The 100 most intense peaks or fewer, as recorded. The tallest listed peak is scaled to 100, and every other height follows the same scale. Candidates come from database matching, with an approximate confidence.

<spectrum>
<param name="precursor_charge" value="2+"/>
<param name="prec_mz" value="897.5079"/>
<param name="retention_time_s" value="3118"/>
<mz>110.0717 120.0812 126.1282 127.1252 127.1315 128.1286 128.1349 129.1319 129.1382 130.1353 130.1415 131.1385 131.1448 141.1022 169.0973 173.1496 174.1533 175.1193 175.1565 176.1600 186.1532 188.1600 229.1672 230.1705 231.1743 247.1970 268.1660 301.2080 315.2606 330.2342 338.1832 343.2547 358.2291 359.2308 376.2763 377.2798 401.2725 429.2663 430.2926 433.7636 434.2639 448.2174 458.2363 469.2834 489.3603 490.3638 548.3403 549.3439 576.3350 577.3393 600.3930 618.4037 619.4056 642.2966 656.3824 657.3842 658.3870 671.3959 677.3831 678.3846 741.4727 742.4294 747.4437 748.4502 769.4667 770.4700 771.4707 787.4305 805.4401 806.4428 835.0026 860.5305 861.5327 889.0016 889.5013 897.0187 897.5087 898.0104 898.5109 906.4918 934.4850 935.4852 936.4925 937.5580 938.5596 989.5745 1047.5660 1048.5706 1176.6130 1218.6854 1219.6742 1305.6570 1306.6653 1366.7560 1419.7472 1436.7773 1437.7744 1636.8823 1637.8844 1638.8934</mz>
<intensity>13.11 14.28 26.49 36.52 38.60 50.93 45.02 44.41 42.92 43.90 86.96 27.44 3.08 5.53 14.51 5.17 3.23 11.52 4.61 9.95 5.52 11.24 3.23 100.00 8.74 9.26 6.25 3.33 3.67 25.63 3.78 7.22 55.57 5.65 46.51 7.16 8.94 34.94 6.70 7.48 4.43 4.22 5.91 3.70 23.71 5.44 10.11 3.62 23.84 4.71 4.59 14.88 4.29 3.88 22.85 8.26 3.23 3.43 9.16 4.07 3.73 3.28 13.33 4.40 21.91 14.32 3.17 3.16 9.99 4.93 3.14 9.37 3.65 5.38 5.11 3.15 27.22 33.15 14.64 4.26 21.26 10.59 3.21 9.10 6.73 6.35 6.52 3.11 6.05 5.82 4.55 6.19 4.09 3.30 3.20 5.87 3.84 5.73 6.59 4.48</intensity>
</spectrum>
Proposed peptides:
1) (+229.16)-QAFTQQ(+0.98)IEELK(+229.16) | 99%
Molecular formula: C75[13C]8H134N16[15N]2O25
Theoretical neutral mass: 1792.9977 Da
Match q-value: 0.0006
Residues the ladder does not order: none
Assigned peaks:
- 376.28: y1 +K(+229.16)
- 489.36: y2 +L
- 618.40: y3 +E
- 747.44: y4 +E
- 860.53: y5 +I
- 989.57: y6 +Q(+0.98)
- 1218.69: y8 +TQ
- 1436.78: y10 +AF
- 358.23: b1 +(+229.16)-Q
- 429.27: b2 +A
- 576.34: b3 +F
- 677.38: b4 +T
- 805.44: b5 +Q
- 934.49: b6 +Q(+0.98)
- 1047.57: b7 +I
- 1176.61: b8 +E
- 1305.66: b9 +E
- 600.39: y3-H2O
- 1419.75: y10-NH3
- 787.43: b5-H2O
- 330.23: a1
- 401.27: a2
- 548.34: a3
- 906.49: a6
- 889.00: parent-NH3²⁺
- 897.51: parent²⁺
- 448.22: internal-AFTQ
- 120.08: imm F
- 230.17: cleaved tag
- 126.13: tag reporter
- 127.13: tag reporter
- 127.13: tag reporter
- 128.13: tag reporter
- 128.13: tag reporter
- 129.13: tag reporter
- 129.14: tag reporter
- 130.14: tag reporter
- 130.14: tag reporter
- 131.14: tag reporter
- 131.14: tag reporter
- 231.17: cleaved tag 13C
- 359.23: b1 13C
- 377.28: y1 13C
- 490.36: y2 13C
- 549.34: a3 13C
- 577.34: b3 13C
- 619.41: y3 13C
- 678.38: b4 13C
- 748.45: y4 13C
- 806.44: b5 13C
- 861.53: y5 13C
- 889.50: parent-NH3²⁺ 13C
- 898.01: parent²⁺ 13C
- 898.51: parent²⁺ 13C2
- 935.49: b6 13C
- 936.49: b6 13C2
- 1048.57: b7 13C
- 1306.67: b9 13C
- 1437.77: y10 13C

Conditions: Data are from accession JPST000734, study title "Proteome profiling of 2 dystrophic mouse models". Biological source: Mus musculus. The sample: strain: C57BL/6 background; material: tibialis anterior muscle; health: mixed: healthy and Duchenne muscular dystrophy models; time: 16 weeks of age; multiplexed genotypes: wild type, mdx, mdx52 (3 mice each); fraction: IEF fraction 39. Cleaved with trypsin. Instrument = Q Exactive; fragmentation = HCD.